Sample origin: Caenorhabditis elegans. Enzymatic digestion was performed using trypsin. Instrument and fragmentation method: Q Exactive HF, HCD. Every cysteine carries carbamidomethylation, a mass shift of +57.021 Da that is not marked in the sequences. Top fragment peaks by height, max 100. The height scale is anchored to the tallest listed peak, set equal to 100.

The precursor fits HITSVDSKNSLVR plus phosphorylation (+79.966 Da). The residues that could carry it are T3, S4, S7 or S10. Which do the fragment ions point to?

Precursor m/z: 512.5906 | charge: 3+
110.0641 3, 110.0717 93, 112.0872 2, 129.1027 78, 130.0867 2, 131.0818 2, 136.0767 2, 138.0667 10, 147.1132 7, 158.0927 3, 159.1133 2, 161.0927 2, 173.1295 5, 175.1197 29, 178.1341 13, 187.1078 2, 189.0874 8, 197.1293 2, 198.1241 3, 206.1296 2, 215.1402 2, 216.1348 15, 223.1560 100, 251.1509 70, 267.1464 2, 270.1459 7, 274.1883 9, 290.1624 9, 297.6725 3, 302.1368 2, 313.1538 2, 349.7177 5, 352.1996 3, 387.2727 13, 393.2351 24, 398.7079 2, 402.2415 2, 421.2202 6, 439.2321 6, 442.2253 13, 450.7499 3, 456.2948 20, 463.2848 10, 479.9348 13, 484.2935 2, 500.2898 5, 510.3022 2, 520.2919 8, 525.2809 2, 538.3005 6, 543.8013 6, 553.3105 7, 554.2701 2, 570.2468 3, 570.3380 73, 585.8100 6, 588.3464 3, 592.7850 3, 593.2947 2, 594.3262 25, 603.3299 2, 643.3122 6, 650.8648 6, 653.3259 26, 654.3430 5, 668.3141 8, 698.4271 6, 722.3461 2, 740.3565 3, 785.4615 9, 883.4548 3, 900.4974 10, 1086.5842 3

The evidence from y4 at 554.2701, y5 at 668.3141 and b7 at 740.3565 fits S10 and not S7. The ions y7^2+ at 442.2253, b6 at 653.3259 and y5 at 668.3141 fit S10 and not S4. Agreement with y7^2+ at 442.2253, b6 at 653.3259 and y5 at 668.3141 is found for S10 but not for T3. The modification sits at S10, so the peptide is HITSVDSKNS[+79.9663]LVR.

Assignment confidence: almost certain, 99%
Ions assigned: 175.1197 [y1], 274.1883 [y2], 387.2727 [y3], 554.2701 [y4], 668.3141 [y5], 398.7079 [y6^2+], 442.2253 [y7^2+], 592.7850 [y10^2+], 643.3122 [y11^2+], 251.1509 [b2], 352.1996 [b3], 439.2321 [b4], 538.3005 [b5], 653.3259 [b6], 740.3565 [b7], 158.0927 [y1-NH3], 456.2948 [y4-H3PO4], 570.3380 [y5-H3PO4], 698.4271 [y6-H3PO4], 349.7177 [y6-H3PO4^2+], 785.4615 [y7-H3PO4], 393.2351 [y7-H3PO4^2+], 900.4974 [y8-H3PO4], 450.7499 [y8-H3PO4^2+], 500.2898 [y9-H3PO4^2+], 1086.5842 [y10-H3PO4], 543.8013 [y10-H3PO4^2+], 594.3262 [y11-H3PO4^2+], 650.8648 [y12-H3PO4^2+], 421.2202 [b4-H2O], 520.2919 [b5-H2O], 722.3461 [b7-H2O], 223.1560 [a2], 510.3022 [a5], 479.9348 [parent-H3PO4^3+], 159.1133 [int(SV-CO)], 161.0927 [int(TS-CO)], 187.1078 [int(SV)], 189.0874 [int(TS)], 197.1293 [int(IT-H2O)], 198.1241 [int(SK-H2O)], 215.1402 [int(IT)], 216.1348 [int(SK)], 302.1368 [int(SVD)], 110.0717 [immonium H], 112.0872 [immonium R-NH3]